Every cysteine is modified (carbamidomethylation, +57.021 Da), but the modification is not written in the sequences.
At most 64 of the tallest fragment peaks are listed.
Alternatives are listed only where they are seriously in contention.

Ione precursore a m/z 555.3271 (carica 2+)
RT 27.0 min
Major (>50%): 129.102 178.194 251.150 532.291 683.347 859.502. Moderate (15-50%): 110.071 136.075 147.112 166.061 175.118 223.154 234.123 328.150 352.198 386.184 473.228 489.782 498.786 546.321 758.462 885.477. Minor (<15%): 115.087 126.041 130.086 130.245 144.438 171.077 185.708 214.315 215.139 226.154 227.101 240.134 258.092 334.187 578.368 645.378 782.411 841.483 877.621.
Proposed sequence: LHTLIPCKK
Estimated probability: 99%
Modified residues: only the fixed ones
Molecular formula: C50H88N14O12S
Theoretical neutral mass: 1108.6427 Da
Precursor error: -2.7 ppm
Share of listed intensity explained: 63%
Bonds covered: 6 of 8
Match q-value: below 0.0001
Organism: Homo sapiens
Peak identities:
y1 147.11
y4 532.29
y5 645.38
y6 758.46
y7 859.50
y8²⁺ 498.79
b2 251.15
b3 352.20
b5 578.37
y1-H2O 129.10
y1-NH3 130.09
y7-H2O 841.48
y8-H2O²⁺ 489.78
b3-H2O 334.19
a2 223.15
prec-H2O²⁺ 546.32
TL internal 215.14
PC internal 258.09
PCK internal 386.18
imm. H 110.07

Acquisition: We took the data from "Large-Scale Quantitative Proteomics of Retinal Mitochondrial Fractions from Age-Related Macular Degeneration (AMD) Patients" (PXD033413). Sample from Homo sapiens. Sample conditions: material: retinal pigment epithelium, organelle-enriched fraction; clinical group: no AMD (Minnesota Grading System stage 1). The sample was digested using trypsin. Acquisition was done on Orbitrap Fusion Lumos.